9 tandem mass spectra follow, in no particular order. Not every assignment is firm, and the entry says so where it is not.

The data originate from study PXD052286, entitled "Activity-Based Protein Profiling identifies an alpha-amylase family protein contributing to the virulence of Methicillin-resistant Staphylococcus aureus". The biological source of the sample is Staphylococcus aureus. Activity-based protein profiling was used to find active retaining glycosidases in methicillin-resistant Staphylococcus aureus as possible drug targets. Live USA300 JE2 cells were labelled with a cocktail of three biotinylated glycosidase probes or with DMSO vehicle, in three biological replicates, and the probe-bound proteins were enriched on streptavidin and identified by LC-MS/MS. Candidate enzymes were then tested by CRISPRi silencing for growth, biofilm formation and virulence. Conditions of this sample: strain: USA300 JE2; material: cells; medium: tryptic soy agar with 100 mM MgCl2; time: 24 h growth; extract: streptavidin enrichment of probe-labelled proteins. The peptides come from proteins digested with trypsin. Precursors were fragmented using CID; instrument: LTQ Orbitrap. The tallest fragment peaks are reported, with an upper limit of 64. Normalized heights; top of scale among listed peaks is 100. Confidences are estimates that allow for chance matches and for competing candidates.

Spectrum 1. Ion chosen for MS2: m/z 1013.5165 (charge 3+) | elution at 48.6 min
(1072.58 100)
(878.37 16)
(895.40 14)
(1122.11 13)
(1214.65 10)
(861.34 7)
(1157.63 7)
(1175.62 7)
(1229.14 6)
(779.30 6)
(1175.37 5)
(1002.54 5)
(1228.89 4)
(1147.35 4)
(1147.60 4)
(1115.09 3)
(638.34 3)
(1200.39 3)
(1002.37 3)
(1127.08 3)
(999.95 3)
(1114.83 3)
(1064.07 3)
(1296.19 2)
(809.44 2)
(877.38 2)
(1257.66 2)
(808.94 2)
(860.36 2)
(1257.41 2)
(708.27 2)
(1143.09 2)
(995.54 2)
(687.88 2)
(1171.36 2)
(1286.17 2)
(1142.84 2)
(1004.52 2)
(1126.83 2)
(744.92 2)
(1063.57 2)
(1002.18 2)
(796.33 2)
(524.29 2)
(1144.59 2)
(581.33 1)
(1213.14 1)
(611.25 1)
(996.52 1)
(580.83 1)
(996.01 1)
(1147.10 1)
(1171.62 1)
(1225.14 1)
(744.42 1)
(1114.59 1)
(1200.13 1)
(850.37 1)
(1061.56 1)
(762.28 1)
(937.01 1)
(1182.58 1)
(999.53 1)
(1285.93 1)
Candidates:
1. AFDNYNAVPPATGIVHQVNLEYLASVVH | 60%
Neutral mass: 3037.528 Da
Fragment annotation: 611.25 (b5), 708.27 (b6-NH3), 779.30 (b7-NH3), 796.33 (b7), 877.38 (b8-H2O), 878.37 (b8-NH3), 895.40 (b8), 1063.57 (y20-H2O^2+), 1064.07 (y20-NH3^2+), 1072.58 (y20^2+), 1122.11 (y21^2+), 1144.59 (y10), 1157.63 (y22^2+), 1214.65 (y23^2+), 1296.19 (y24^2+)

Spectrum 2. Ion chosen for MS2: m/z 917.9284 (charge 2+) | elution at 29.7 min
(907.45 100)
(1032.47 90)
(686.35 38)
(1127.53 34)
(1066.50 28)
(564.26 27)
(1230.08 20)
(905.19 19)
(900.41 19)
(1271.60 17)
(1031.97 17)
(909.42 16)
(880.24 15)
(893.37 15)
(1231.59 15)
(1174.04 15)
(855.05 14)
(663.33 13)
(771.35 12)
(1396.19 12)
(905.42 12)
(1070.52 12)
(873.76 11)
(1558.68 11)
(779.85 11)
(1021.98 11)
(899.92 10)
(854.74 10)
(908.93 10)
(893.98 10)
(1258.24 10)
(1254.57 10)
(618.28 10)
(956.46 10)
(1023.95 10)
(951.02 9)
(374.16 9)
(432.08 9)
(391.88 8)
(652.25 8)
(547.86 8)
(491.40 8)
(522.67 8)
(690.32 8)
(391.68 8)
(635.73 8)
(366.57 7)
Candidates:
1. YISENTGYPFVSSENK | 90%
Calculated monoisotopic mass: 1833.8421 Da; Error: +0.1 ppm; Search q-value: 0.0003; Source protein: Fumarate hydratase class II (fumC, P64172); Neutral mass: 1833.842 Da; Specificity: one end was not made by the enzyme
Fragment annotation: 564.26 (y5), 663.33 (y6), 771.35 (y14-NH3^2+), 779.85 (y14^2+), 907.45 (y8), 908.93 (precursor-H2O^2+), 909.42 (precursor-NH3^2+), 1070.52 (y9), 1127.53 (y10), 1254.57 (b11-NH3), 1271.60 (b11), 1558.68 (y14)

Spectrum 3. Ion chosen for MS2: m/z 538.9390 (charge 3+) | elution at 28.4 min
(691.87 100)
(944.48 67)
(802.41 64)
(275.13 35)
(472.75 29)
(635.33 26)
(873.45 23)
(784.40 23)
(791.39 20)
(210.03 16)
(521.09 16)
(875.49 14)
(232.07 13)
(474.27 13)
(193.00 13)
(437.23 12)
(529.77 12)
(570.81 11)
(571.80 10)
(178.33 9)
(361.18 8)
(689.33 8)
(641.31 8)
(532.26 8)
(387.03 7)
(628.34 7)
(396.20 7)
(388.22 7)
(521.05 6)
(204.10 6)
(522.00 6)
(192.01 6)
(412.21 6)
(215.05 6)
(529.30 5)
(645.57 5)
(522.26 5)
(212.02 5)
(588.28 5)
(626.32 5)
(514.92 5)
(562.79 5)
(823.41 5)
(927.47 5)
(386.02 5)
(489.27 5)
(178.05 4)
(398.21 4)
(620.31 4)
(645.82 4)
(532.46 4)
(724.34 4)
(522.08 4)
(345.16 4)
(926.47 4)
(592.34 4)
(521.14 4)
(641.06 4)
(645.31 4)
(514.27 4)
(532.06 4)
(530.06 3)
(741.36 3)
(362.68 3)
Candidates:
1. AC(cam)IEIHVPEAPYSK via the M+1 peak | 90%
Calculated monoisotopic mass: 1612.7919 Da; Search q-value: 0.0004; Neutral mass: 1613.795 Da (M+1 peak)
Fragment annotation: 232.07 (b2), 345.16 (b3), 362.68 (b6^2+), 396.20 (y7^2+), 412.21 (b7^2+), 514.27 (y9^2+), 514.92 (y13^3+), 570.81 (y10^2+), 626.32 (y11-H2O^2+), 635.33 (y11^2+), 691.87 (y12^2+), 724.34 (b6), 791.39 (y7), 823.41 (b7)

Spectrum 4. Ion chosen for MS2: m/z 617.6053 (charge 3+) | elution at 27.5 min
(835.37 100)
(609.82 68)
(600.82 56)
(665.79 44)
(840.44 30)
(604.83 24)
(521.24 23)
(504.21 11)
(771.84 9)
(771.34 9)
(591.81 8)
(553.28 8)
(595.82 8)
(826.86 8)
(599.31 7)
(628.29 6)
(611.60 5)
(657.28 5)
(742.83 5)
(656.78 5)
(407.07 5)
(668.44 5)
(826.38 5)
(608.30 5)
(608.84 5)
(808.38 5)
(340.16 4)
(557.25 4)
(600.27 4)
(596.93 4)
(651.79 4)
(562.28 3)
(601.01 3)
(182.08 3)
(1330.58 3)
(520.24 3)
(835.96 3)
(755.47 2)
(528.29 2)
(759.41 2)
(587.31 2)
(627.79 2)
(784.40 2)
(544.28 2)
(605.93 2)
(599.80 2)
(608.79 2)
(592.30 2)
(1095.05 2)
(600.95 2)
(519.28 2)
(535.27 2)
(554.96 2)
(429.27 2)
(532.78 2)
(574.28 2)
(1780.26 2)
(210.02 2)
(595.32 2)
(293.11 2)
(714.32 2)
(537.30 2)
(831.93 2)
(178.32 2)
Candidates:
1. SPNTEIYQHEMPGGQY | 80%
Neutral mass: 1849.794 Da
Fragment annotation: 182.08 (y1), 293.11 (y2-NH3), 340.16 (internal-PGGQ), 504.21 (y5-NH3), 521.24 (y5), 600.27 (b10^2+), 611.60 (precursor-H2O^3+), 656.78 (b11-H2O^2+), 657.28 (b11-NH3^2+), 665.79 (b11^2+), 714.32 (b12^2+), 742.83 (b13^2+), 771.34 (b14^2+), 771.84 (b14^2+ isotope), 826.86 (b15-NH3^2+), 835.37 (b15^2+), 1330.58 (b11)

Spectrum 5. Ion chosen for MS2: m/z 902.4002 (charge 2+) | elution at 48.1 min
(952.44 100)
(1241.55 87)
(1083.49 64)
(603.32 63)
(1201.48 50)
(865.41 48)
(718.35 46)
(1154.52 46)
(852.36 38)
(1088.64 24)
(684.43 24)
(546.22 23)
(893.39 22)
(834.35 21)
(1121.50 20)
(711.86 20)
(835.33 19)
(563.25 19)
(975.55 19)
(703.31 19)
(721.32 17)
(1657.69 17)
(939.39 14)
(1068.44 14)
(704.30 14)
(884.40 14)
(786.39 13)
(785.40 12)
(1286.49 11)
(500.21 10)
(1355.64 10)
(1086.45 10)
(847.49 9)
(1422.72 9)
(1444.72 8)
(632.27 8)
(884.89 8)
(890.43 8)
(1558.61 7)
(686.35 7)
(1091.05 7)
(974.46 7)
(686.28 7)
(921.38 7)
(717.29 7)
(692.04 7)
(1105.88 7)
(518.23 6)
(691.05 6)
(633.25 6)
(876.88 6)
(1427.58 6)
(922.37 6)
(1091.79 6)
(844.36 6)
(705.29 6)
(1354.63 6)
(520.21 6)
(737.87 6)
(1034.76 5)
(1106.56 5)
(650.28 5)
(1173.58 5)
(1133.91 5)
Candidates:
1. N(deam)GYNLSAMSFDPEMVK | 95%
Calculated monoisotopic mass: 1802.7855 Da; Error: +0.2 ppm; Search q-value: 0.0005; Source protein: Uncharacterized epimerase/dehydratase SAV0553 (SAV0553, Q99W56); Neutral mass: 1802.786 Da
Fragment annotation: 546.22 (b5-NH3), 563.25 (b5), 603.32 (y5), 632.27 (b6-H2O), 633.25 (b6-NH3), 650.28 (b6), 703.31 (b7-H2O), 718.35 (y6), 721.32 (b7), 834.35 (b8-H2O), 835.33 (b8-NH3), 852.36 (b8), 865.41 (y7), 893.39 (precursor-H2O^2+), 921.38 (b9-H2O), 922.37 (b9-NH3), 939.39 (b9), 952.44 (y8), 1068.44 (b10-H2O), 1083.49 (y9), 1086.45 (b10), 1154.52 (y10), 1201.48 (b11), 1241.55 (y11), 1354.63 (y12), 1355.64 (y12 isotope), 1427.58 (b13), 1558.61 (b14), 1657.69 (b15)

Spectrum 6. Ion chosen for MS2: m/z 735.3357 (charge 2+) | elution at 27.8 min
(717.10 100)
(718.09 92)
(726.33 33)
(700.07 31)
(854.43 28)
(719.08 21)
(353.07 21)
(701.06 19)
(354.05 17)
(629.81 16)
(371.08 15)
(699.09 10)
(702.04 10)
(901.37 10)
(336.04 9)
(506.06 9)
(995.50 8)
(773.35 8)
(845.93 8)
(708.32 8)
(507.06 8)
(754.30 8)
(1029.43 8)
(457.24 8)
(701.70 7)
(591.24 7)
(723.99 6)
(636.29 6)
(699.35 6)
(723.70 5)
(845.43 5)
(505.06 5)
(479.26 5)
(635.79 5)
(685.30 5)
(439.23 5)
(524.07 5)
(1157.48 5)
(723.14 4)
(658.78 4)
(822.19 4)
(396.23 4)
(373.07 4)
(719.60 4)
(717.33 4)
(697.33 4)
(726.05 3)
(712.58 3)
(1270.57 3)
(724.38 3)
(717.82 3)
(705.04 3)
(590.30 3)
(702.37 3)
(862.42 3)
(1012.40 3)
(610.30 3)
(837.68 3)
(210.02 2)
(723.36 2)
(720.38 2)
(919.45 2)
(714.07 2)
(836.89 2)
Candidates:
1. QALGAQFYDDEGR | 90%
Calculated monoisotopic mass: 1468.6583 Da; Error: -1.0 ppm; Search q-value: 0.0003; Neutral mass: 1468.657 Da; Specificity: one end was not made by the enzyme
Fragment annotation: 591.24 (y5), 635.79 (y11^2+), 636.29 (y11^2+ isotope), 699.35 (b7-NH3), 726.33 (precursor-H2O^2+), 754.30 (y6), 901.37 (y7), 1012.40 (y8-NH3), 1029.43 (y8), 1157.48 (y10), 1270.57 (y11)

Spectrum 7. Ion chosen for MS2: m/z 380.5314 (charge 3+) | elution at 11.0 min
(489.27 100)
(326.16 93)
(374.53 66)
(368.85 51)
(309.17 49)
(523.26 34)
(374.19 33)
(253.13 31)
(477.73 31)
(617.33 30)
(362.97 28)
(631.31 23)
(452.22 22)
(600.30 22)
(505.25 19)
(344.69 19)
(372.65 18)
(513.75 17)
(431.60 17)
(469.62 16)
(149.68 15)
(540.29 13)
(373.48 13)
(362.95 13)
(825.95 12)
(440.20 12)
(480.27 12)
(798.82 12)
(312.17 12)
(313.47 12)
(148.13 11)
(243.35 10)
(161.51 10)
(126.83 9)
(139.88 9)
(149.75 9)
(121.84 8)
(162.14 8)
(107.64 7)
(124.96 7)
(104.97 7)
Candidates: unknown
Neutral mass: 1138.572 Da

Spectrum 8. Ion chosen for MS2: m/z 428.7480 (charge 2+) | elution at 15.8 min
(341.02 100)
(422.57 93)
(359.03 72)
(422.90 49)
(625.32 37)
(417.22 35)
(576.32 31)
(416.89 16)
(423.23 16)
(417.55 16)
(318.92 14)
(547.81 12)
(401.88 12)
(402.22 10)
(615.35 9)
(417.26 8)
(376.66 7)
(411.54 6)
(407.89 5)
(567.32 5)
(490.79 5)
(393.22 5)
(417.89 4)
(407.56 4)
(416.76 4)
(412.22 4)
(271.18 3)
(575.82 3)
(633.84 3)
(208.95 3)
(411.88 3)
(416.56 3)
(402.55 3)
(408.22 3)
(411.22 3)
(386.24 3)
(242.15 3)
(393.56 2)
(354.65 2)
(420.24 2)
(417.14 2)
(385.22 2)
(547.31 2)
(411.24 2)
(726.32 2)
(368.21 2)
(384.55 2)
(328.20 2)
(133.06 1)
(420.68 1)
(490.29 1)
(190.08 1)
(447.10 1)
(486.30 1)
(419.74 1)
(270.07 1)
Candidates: unassigned
Neutral mass: 855.481 Da

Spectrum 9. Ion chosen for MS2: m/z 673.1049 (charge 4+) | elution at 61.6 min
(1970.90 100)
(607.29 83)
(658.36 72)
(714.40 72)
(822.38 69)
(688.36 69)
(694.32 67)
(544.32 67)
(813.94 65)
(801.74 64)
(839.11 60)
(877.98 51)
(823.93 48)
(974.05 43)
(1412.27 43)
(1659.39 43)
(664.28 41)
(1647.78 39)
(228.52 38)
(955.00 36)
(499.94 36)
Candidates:
1. YCVQLSQIQAQISALEEQLQQIR | 90%
Calculated monoisotopic mass: 2688.3905 Da; Error: -0.0 ppm; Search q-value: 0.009; Source protein: Keratin, type I cytoskeletal 10 (KRT10, P13645); Neutral mass: 2688.390 Da
Fragment annotation: 544.32 (y4), 607.29 (b5), 694.32 (b6), 714.40 (y12^2+), 813.94 (y14^2+), 822.38 (b7), 877.98 (y15^2+)